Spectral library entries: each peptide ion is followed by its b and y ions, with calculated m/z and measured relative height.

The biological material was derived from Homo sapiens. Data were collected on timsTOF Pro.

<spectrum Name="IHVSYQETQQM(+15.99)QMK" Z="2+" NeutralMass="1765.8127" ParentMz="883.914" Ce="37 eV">
<mz_array>553.247 681.306 728.373 910.412 958.463 1214.580</mz_array>
<intensity_array>100 57 88 77 13 46</intensity_array>
<ion>"y4" "y5" "b6" "y7" "b8" "b10"</ion>
</spectrum>

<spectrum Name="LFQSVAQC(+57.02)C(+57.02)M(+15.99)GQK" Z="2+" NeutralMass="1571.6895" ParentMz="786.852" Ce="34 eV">
<mz_array>389.218 476.250 575.319 639.259 646.356 774.414 799.290 927.348 998.385 1097.454 1184.486 1312.544</mz_array>
<intensity_array>42 41 31 75 40 64 22 63 42 18 100 46</intensity_array>
<ion>"b3" "b4" "b5" "y5" "b6" "b7" "y6" "y7" "y8" "y9" "y10" "y11"</ion>
</spectrum>

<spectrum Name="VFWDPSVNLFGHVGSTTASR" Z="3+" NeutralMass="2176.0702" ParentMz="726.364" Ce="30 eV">
<mz_array>247.144 433.223 486.746 535.283 548.250 616.823 622.315 645.303 673.844 679.337 723.378 732.335 766.894 778.388 778.405 815.421 831.404 872.934 915.464 965.974 972.486 1039.508 1119.554 1232.638 1346.681</mz_array>
<intensity_array>54 45 33 25 23 28 20 34 29 39 35 19 44 22 57 100 25 22 16 31 23 26 39 27 11</intensity_array>
<ion>"b2" "b3" "y10 2+" "y5" "b4" "y12 2+" "y6" "b5" "y13 2+" "y7" "y14 2+" "b6" "y15 2+" "b14 2+" "y8" "y16 2+" "b7" "y17 2+" "y9" "y18 2+" "y10" "y19 2+" "y11" "y12" "y13"</ion>
</spectrum>

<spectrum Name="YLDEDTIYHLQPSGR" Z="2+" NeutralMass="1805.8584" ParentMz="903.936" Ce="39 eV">
<mz_array>232.140 277.155 319.172 392.182 416.225 521.224 544.284 636.251 657.368 737.299 794.427 850.383 957.490 1013.446 1070.574 1150.505 1171.622 1263.589 1286.649 1391.648 1415.691 1530.718</mz_array>
<intensity_array>15 41 32 32 100 30 55 32 30 66 51 18 51 24 32 22 24 6 13 20 19 32</intensity_array>
<ion>"y2" "b2" "y3" "b3" "y4" "b4" "y5" "b5" "y6" "b6" "y7" "b7" "y8" "b8" "y9" "b9" "y10" "b10" "y11" "b11" "y12" "y13"</ion>
</spectrum>

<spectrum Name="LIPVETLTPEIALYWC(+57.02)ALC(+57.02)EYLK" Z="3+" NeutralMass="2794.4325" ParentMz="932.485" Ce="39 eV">
<mz_array>227.175 260.197 324.228 423.260 528.746 552.303 552.339 621.786 653.387 703.318 712.333 759.860 766.471 825.417 867.519 896.455 964.968 1056.485 1093.614 1122.558 1242.565 1277.735 1285.140 1390.819 1405.628 1518.712 1553.883</mz_array>
<intensity_array>74 50 47 48 83 35 14 98 44 50 100 61 37 42 83 54 49 17 31 6 56 31 43 17 13 16 16</intensity_array>
<ion>"b2" "y2" "b3" "y3" "y8 2+" "y4" "b5" "y9 2+" "b6" "y10 2+" "y5" "y11 2+" "b7" "y6" "b8" "y7" "y15 2+" "y8" "b10" "y18 2+" "y9" "b12" "y21 2+" "b13" "y10" "y11" "b14"</ion>
</spectrum>

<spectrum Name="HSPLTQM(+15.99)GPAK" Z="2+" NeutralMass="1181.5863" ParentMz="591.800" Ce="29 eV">
<mz_array>435.235 519.260 536.283 647.318 748.366 861.450 958.503 1045.535</mz_array>
<intensity_array>100 58 45 85 41 81 62 56</intensity_array>
<ion>"b4" "y5" "b5" "y6" "y7" "y8" "y9" "y10"</ion>
</spectrum>

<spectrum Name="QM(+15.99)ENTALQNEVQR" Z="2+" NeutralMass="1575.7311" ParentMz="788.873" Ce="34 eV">
<mz_array>531.289 645.331 773.390 886.474 1301.644</mz_array>
<intensity_array>60 51 99 61 100</intensity_array>
<ion>"y4" "y5" "y6" "y7" "y11"</ion>
</spectrum>

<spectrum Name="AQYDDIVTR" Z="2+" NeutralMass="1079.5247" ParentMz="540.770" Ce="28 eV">
<mz_array>276.167 363.166 375.235 488.319 603.346 718.373 805.373 881.436 1009.495</mz_array>
<intensity_array>36 66 53 65 17 95 22 100 23</intensity_array>
<ion>"y2" "b3" "y3" "y4" "y5" "y6" "b7" "y7" "y8"</ion>
</spectrum>

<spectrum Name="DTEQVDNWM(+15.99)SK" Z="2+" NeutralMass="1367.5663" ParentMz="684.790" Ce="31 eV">
<mz_array>217.082 346.124 381.180 474.183 567.260 573.251 681.302 688.278 796.329 802.321 895.398 988.401 1023.456 1135.436 1152.499</mz_array>
<intensity_array>59 99 70 69 48 100 57 55 72 42 59 42 59 37 29</intensity_array>
<ion>"b2" "b3" "y3" "b4" "y4" "b5" "y5" "b6" "y6" "b7" "y7" "b8" "y8" "b9" "y9"</ion>
</spectrum>

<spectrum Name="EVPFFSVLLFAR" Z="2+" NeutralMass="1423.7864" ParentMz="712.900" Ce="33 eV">
<mz_array>326.171 393.224 506.309 619.393 620.308 805.493 919.492 952.561 1099.630 1196.683</mz_array>
<intensity_array>56 47 60 95 43 34 44 100 49 33</intensity_array>
<ion>"b3" "y3" "y4" "y5" "b5" "y7" "b8" "y8" "y9" "y10"</ion>
</spectrum>